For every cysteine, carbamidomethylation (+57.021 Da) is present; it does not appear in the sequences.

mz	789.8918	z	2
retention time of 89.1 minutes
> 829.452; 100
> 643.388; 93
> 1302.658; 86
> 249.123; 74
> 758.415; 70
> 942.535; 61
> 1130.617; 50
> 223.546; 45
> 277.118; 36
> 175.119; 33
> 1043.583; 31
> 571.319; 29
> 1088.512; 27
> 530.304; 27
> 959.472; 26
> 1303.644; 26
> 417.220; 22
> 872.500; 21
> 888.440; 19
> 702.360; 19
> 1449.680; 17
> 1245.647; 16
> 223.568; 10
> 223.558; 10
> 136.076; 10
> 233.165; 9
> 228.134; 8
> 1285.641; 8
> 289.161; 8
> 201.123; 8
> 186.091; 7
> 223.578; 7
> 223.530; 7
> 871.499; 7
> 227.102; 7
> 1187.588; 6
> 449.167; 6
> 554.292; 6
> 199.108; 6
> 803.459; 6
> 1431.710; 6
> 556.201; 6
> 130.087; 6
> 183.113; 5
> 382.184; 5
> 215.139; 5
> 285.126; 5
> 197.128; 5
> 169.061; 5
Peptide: FEGDSTLADLLQNR
Chance of being right: 0.99
Next best: none
Mods: none
Formula: C67H107N19O25
Theoretical neutral mass: 1577.7686 Da
Explained intensity: 66%
Bond coverage: 13 of 13
Species: Cajanus cajan
Neutral mass: 1577.769 Da
Stretches of unproven order: none
What each peak is:
ion	m/z
y1 +R	175.119
y2 +N	289.161
y3 +Q	417.220
y4 +L	530.304
y5 +L	643.388
y6 +D	758.415
y7 +A	829.452
y8 +L	942.535
y9 +T	1043.583
y10 +S	1130.617
y11 +D	1245.647
y12 +G	1302.658
y13 +E	1431.710
b2 +FE	277.118
b4 +GD	449.167
y12-NH3	1285.641
a2	249.123
internal TL-H2O	197.128
internal TL	215.139

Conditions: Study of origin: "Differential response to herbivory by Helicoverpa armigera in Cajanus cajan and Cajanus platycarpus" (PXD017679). Sample source (organism): Cajanus cajan. The sample was digested using trypsin. The instrument in this experiment was Q Exactive HF.